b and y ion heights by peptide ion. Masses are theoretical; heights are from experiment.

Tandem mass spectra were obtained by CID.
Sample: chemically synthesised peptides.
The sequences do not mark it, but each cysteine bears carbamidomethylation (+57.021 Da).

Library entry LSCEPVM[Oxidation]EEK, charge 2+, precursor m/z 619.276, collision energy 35
201.123 30 b2
276.155 40 y2
361.154 110 b3
374.681 20 y6²⁺
405.198 30 y3
490.197 190 b4
519.218 929 y8²⁺
552.233 80 y4
562.734 290 y9²⁺
587.249 230 b5
651.302 30 y5
686.318 40 b6
748.355 999 y6
833.353 30 b7
877.397 330 y7
962.396 50 b8
1037.428 180 y8
1091.438 40 b9
1124.460 50 y9

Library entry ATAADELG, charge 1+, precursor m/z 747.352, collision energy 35
315.166 20 b4
430.193 90 b5
433.193 20 y4
504.230 40 y5
559.236 260 b6
575.267 100 y6
672.320 999 b7
676.315 10 y7

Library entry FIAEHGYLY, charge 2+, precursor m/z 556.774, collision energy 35
182.081 470 y1
261.160 130 b2
295.165 300 y2
332.197 20 b3
409.695 40 b7²⁺
458.229 40 y3
461.239 10 b4
466.237 310 b8²⁺
598.298 30 b5
652.309 30 y5
655.320 10 b6
781.352 30 y6
818.383 500 b7
852.389 460 y7
931.467 999 b8